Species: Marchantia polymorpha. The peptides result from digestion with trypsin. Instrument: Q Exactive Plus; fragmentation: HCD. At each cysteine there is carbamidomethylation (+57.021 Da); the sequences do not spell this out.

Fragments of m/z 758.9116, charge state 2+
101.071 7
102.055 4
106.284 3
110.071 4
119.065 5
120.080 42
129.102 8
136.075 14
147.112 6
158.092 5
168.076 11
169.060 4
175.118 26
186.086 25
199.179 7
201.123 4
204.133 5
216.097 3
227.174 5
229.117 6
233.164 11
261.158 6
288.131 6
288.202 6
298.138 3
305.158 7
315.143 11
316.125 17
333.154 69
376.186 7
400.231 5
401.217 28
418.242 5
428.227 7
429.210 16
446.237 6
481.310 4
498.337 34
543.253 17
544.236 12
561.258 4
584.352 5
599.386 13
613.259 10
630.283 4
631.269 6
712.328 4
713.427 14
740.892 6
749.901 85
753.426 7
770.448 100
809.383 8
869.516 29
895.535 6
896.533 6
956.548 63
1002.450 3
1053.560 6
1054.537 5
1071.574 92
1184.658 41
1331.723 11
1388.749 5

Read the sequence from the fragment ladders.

Precursor neutral mass is 1515.809 Da (m/z 758.9116, charge state 2+).

y series, read from the C-terminus, beginning at water plus a proton (19.018):
y1 175.118: +156.100 = R
y2 288.202: +113.084 = L/I
y4 498.337: +210.135 = a gap consistent with L/I + P
y5 599.386: +101.049 = T
y6 713.427: +114.041 = N
y7 770.448: +57.021 = G
y8 869.516: +99.068 = V
y9 956.548: +87.032 = S
y10 1071.574: +115.026 = D
y11 1184.658: +113.084 = L/I
y12 1331.723: +147.065 = F
y13 1388.749: +57.026 = G
Step from the last y ion to MH+: 128.07 = Q

b ions in order from the N-terminus, measured from a proton (1.007):
b2 186.086: +185.079 = a gap consistent with A + N, or G + Q
b3 333.154: +147.068 = F
b4 446.237: +113.083 = L/I

Reading, N- to C-terminus: QGFLDSVGNT[210.135 Da]LR (unresolved stretches are given as masses). Leu and Ile weigh the same, so both are written L.

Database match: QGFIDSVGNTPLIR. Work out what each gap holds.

PL weighs 210.137, for the gap of 210.135.
Its calculated mass is 1515.805 Da, and the precursor gives 1515.809.

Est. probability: 0.99
Annotation: a1 101.07, imm(F) 120.08, a2 158.09, b2-H2O 168.08, b2-NH3 169.06, y1 175.12, b2 186.09, int(LI-CO) 199.18, int(ID-CO) 201.12, int(NT) 216.10, int(LI) 227.17, int(ID) 229.12, int(FI-CO) 233.16, int(FI) 261.16, y2 288.20, a3 305.16, b3-H2O 315.14, b3-NH3 316.13, b3 333.15, int(FID) 376.19, a4 418.24, b4-H2O 428.23, b4-NH3 429.21, b4 446.24, y4-NH3 481.31, y4 498.34, b5-H2O 543.25, b5-NH3 544.24, y5 599.39, b6-H2O 630.28, b6-NH3 631.27, y6 713.43, parent-H2O++ 749.90, y7-NH3 753.43, y7 770.45, y8 869.52, y9 956.55, b10-NH3 1002.45, y10-H2O 1053.56, y10 1071.57, y11 1184.66, y12 1331.72, y13 1388.75